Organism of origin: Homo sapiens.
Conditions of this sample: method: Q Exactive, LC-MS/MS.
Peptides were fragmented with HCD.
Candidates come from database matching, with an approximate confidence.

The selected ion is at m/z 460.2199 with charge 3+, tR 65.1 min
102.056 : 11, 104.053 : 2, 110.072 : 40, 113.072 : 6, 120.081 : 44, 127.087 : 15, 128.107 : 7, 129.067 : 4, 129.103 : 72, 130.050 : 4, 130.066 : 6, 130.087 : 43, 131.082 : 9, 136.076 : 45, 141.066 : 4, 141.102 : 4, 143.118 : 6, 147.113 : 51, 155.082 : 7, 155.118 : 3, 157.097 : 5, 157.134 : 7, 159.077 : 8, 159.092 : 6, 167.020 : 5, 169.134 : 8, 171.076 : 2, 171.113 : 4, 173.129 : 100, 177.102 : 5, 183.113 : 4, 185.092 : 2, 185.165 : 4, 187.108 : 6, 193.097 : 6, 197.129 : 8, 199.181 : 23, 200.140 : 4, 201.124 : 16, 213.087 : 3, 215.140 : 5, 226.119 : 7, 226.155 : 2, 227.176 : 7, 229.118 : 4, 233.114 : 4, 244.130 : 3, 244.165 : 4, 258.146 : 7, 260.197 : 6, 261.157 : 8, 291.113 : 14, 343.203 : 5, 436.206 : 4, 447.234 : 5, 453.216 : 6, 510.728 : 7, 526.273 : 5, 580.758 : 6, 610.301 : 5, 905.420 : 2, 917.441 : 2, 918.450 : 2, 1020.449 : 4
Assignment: SLGTDGTHYWNK
P(correct): 99%
PTMs: none
Molecular formula: C61H87N17O20
Monoisotopic mass: 1377.6313 Da
Precursor error: +4.7 ppm
Explained intensity: 63%
Backbone bonds with an ion: 8 of 11
Source protein: Dihydropyrimidinase (DPYS, Q14117)
Protein's organism: Homo sapiens
Neutral mass: 1377.638 Da
Order not shown by the fragments: S1-L2, G6-H8
Annotation: imm H 110.072, y1-H2O 129.103, y1-NH3 130.087, y2 2+ 131.082, imm Y 136.076, int. GT-H2O 141.066, int. LG-CO 143.118, y1 147.113, int. GT 159.077, imm W 159.092, int. LG 171.113, a2 173.129, b2-H2O 183.113, b2 201.124, y2-NH3 244.130, b3 258.146, y2 261.157, y3 447.234, y7 2+ 453.216, y8 2+ 510.728, y10-H2O 2+ 580.758, y4 610.301, y7 905.420, y8 1020.449